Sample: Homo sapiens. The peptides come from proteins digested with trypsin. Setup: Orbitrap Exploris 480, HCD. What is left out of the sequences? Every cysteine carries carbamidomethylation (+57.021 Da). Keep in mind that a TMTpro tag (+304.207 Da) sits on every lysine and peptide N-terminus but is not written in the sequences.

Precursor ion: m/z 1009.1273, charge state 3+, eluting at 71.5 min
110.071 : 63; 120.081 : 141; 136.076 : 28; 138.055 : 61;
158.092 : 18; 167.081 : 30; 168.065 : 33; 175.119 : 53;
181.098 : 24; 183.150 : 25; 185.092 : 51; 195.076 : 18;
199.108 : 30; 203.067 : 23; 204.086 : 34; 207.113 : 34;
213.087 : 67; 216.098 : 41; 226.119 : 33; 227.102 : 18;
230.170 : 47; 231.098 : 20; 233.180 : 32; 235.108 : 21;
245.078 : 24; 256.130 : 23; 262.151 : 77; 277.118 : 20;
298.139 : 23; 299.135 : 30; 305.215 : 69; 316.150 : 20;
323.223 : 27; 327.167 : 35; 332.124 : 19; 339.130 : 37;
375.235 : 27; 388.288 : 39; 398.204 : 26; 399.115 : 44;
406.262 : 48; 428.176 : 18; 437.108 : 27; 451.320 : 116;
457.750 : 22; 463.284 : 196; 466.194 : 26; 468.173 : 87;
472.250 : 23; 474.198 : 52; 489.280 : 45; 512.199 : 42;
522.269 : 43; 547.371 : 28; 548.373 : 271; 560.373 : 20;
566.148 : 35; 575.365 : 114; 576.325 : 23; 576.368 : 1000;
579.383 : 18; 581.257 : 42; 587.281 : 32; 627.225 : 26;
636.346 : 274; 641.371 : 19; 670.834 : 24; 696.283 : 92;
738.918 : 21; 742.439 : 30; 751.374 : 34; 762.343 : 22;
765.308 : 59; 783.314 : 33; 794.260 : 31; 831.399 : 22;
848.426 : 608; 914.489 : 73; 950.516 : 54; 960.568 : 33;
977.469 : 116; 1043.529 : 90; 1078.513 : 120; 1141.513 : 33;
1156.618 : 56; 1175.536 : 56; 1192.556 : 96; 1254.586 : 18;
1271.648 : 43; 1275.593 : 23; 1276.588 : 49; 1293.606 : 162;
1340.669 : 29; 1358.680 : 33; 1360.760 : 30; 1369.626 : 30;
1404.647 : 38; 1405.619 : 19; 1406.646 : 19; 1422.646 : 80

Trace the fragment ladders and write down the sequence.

Given a precursor m/z of 1009.1273 and a charge of 3+, the neutral mass equals 3024.360 Da.

y series | from C-terminus | start H2O + H+ (19.018):
y1 175.119: +156.101 = R
y2 262.151: +87.032 = S
y3 375.235: +113.084 = L/I
y4 489.280: +114.045 = N
y5 636.346: +147.066 = F
y6 751.374: +115.028 = D
y7 848.426: +97.052 = P
y8 977.469: +129.043 = E
y9 1078.513: +101.044 = T
y10 1192.556: +114.043 = N
y11 1293.606: +101.050 = T
y12 1422.646: +129.040 = E
Step from the final y ion to the whole peptide (MH+): 1602.72 = a stretch of undetermined residues

Start at 1.007 (a proton) and follow the b series from the N-terminus:
b1 406.262: +405.255 = T with the terminal +304.21
b2 463.284: +57.022 = G
b3 576.368: +113.084 = L/I
b? 1141.513: +565.145 = a stretch of undetermined residues
b? 1254.586: +113.073 = L/I
b? 1369.626: +115.040 = D

The complement of y 1422.646 lies 234.10 from b 1369.626: a gap that may be A + Y, or F + S, or H + P (this step gives no order)

Together the steps give TGL<565.145>LD<234.10>ETNTEPDFNLSR, with each open stretch written as its mass. L is written for L/I.

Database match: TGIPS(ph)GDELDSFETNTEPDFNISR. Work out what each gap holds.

PS(ph)GDE weighs 565.142, for the gap of 565.145.
SF weighs 234.100, for the gap of 234.10.
Whole peptide: calculated 3024.356 Da, measured 3024.360.

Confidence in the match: 99%
Matched peaks: 175.119: y1, 262.151: y2, 375.235: y3, 489.280: y4, 636.346: y5, 751.374: y6, 848.426: y7, 977.469: y8, 1078.513: y9, 1192.556: y10, 1293.606: y11, 1422.646: y12, 406.262: b1, 463.284: b2, 576.368: b3, 1141.513: b8, 1254.586: b9, 1369.626: b10, 158.092: y1-NH3, 472.250: y4-NH3, 831.399: y7-NH3, 1175.536: y10-NH3, 1275.593: y11-H2O, 1276.588: y11-NH3, 1404.647: y12-H2O, 1405.619: y12-NH3, 742.439: b5-H3PO4, 914.489: b7-H3PO4, 1043.529: b8-H3PO4, 1156.618: b9-H3PO4, 1271.648: b10-H3PO4, 1358.680: b11-H3PO4, 548.373: a3, 185.092: int(PD-CO), 199.108: int(EP-CO), 203.067: int(DS), 207.113: int(SF-CO), 213.087: int(PD), 216.098: int(TN), 227.102: int(EP), 231.098: int(ET), 235.108: int(SF), 245.078: int(DE), 277.118: int(FE), 298.139: int(LDS-H2O), 316.150: int(LDS), 437.108: int(PS(ph)GD), 474.198: int(PDFN), 566.148: int(PS(ph)GDE), 587.281: int(PDFNI), 120.081: F immonium, 305.215: cleaved tag